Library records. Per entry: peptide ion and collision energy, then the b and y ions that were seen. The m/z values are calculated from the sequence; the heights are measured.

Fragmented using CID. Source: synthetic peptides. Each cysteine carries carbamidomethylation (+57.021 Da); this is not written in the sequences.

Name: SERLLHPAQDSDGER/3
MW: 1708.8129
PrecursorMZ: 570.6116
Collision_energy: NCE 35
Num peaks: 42
175.119 3 y1
181.095 1 y3^2+
187.095 1 b3^2+
217.082 1 b2
238.609 1 y4^2+
282.125 1 y5^2+
300.179 1 b5^2+
304.162 1 y2
339.638 2 y6^2+
361.183 23 y3
368.709 15 b6^2+
373.183 2 b3
403.667 3 y7^2+
417.235 10 b7^2+
439.186 14 y8^2+
452.754 30 b8^2+
476.210 4 y4
486.267 3 b4
487.712 89 y9^2+
516.783 17 b9^2+
556.242 6 y10^2+
563.242 18 y5
574.296 1 b10^2+
599.351 11 b5
612.784 1 y11^2+
617.812 2 b11^2+
669.326 1 y12^2+
675.326 28 b12^2+
678.269 15 y6
703.837 2 b13^2+
736.410 100 b6
747.376 1 y13^2+
768.358 17 b14^2+
806.328 32 y7
811.898 1 y14^2+
833.463 1 b7
877.365 9 y8
904.500 1 b8
974.417 14 y9
1032.558 1 b9
1111.476 1 y10
1147.585 1 b10

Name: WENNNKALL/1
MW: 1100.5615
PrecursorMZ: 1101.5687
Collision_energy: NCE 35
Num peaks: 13
316.129 1 b2
316.223 1 y3
430.172 1 b3
444.318 4 y4
544.215 3 b4
558.361 3 y5
658.258 10 b5
672.404 2 y6
786.353 40 b6
786.447 40 y7
857.390 51 b7
915.489 1 y8
970.474 100 b8

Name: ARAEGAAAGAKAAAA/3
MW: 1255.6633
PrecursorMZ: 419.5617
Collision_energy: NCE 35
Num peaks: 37
161.092 6 y2
216.134 1 y5^2+
228.146 1 b2
232.129 1 y3
243.127 1 b5^2+
251.653 1 y6^2+
278.646 1 b6^2+
280.164 7 y7^2+
299.183 1 b3
303.166 1 y4
314.164 18 b7^2+
315.682 24 y8^2+
349.683 100 b8^2+
351.201 8 y9^2+
378.193 28 b9^2+
386.719 2 y10^2+
413.712 17 b10^2+
415.230 1 y11^2+
428.225 3 b4
431.261 10 y5
477.759 4 b11^2+
485.247 1 b5
502.298 20 y6
513.278 4 b12^2+
515.270 1 y13^2+
548.797 43 b13^2+
556.284 9 b6
559.320 79 y7
584.315 92 b14^2+
593.320 1 y14^2+
627.321 27 b7
630.357 9 y8
698.358 5 b8
701.394 1 y9
755.379 1 b9
826.417 2 b10
1025.549 1 b12

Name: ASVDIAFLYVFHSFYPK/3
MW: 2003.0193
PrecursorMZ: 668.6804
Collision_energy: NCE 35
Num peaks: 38
204.118 1 y3^2+
244.166 1 y2
258.145 1 b3
277.652 1 y4^2+
321.168 1 y5^2+
373.172 4 b4
389.698 1 y6^2+
407.229 1 y3
463.232 1 y7^2+
486.256 8 b5
512.766 4 y8^2+
554.297 1 y4
557.293 3 b6
594.298 8 y9^2+
641.329 4 y5
650.840 9 y10^2+
682.356 1 b12^2+
704.361 1 b7
724.374 36 y11^2+
759.893 34 y12^2+
778.388 1 y6
799.406 2 b14^2+
816.435 28 y13^2+
817.445 6 b8
873.948 100 y14^2+
880.938 1 b15^2+
923.482 86 y15^2+
925.457 5 y7
929.464 1 b16^2+
966.998 12 y16^2+
980.509 1 b9
1024.525 1 y8
1079.577 1 b10
1187.588 1 y9
1226.646 1 b11
1300.672 1 y10
1447.741 1 y11
1597.805 1 b14

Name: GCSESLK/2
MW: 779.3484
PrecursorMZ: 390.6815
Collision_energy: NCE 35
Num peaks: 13
147.113 5 y1
218.059 29 b2
260.197 6 y2
282.155 1 y5^2+
305.091 3 b3
347.229 5 y3
362.171 13 y6^2+
434.134 1 b4
476.271 7 y4
521.166 4 b5
563.304 100 y5
634.250 6 b6
723.334 1 y6

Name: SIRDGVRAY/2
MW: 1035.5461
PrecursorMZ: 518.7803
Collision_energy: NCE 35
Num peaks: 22
182.081 20 y1
201.123 9 b2
253.118 11 y2
265.140 1 b5^2+
283.158 1 y5^2+
340.672 3 y6^2+
357.224 16 b3
392.725 82 b7^2+
409.219 10 y3
418.722 20 y7^2+
428.243 36 b8^2+
472.251 80 b4
475.264 5 y8^2+
508.288 8 y4
529.273 3 b5
565.309 100 y5
628.341 22 b6
680.336 49 y6
784.442 1 b7
836.437 6 y7
855.480 8 b8
949.521 1 y8

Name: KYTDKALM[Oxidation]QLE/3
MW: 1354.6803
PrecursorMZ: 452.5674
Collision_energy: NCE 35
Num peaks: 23
148.060 8 y1
197.110 1 b3^2+
261.145 2 y2
292.166 1 b2
354.190 1 b6^2+
389.203 4 y3
393.213 1 b3
410.732 3 b7^2+
482.244 1 y8^2+
484.250 4 b8^2+
508.240 1 b4
532.768 1 y9^2+
536.238 1 y4
548.279 15 b9^2+
604.821 100 b10^2+
614.300 1 y10^2+
636.335 1 b5
649.323 1 y5
707.372 1 b6
720.360 1 y6
820.456 1 b7
967.492 1 b8
1064.529 1 y9

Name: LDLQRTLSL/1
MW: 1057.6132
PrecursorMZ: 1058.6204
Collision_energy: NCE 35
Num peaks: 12
332.218 1 y3
342.202 1 b3
433.266 1 y4
470.261 1 b4
589.367 2 y5
626.362 3 b5
717.425 7 y6
727.410 1 b6
830.509 100 y7
840.494 2 b7
927.526 4 b8
945.536 16 y8

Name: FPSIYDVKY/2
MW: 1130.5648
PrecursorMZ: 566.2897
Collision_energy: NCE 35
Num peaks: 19
182.081 11 y1
245.128 19 b2
310.176 16 y2
332.160 6 b3
344.171 2 y5^2+
409.245 86 y3
444.229 2 y7^2+
445.245 8 b4
475.753 10 b8^2+
492.755 78 y8^2+
524.271 9 y4
608.308 4 b5
687.335 47 y5
723.335 100 b6
800.419 9 y6
822.403 37 b7
887.451 52 y7
950.498 25 b8
984.504 9 y8

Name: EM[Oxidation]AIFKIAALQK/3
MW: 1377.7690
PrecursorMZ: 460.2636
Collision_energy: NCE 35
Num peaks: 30
138.089 1 y2^2+
147.113 2 y1
230.150 3 y4^2+
265.668 12 y5^2+
275.171 7 y2
277.085 4 b2
322.211 11 y6^2+
348.122 1 b3
368.689 1 b6^2+
386.258 63 y7^2+
388.255 17 y3
425.231 3 b7^2+
460.749 1 b8^2+
461.206 1 b4
496.268 1 b9^2+
516.334 53 y9^2+
530.330 100 y5
551.853 40 y10^2+
608.275 2 b5
616.839 1 b11^2+
625.370 3 y11^2+
643.414 48 y6
736.370 2 b6
771.509 1 y7
849.454 1 b7
918.577 1 y8
920.491 1 b8
991.528 1 b9
1102.698 1 y10
1104.612 1 b10

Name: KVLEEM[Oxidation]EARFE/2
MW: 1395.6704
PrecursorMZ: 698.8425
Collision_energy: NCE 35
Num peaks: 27
228.171 6 b2
295.129 9 y2
326.158 1 y5^2+
341.255 8 b3
399.676 1 y6^2+
438.213 2 b7^2+
451.230 28 y3
464.197 1 y7^2+
470.297 14 b4
473.731 1 b8^2+
522.267 62 y4
551.782 74 b9^2+
585.261 8 y9^2+
599.340 13 b5
625.316 54 b10^2+
634.795 20 y10^2+
651.310 21 y5
746.375 4 b6
798.345 35 y6
875.418 36 b7
927.388 60 y7
946.455 15 b8
1056.430 50 y8
1102.556 7 b9
1169.514 100 y9
1249.625 1 b10
1268.583 42 y10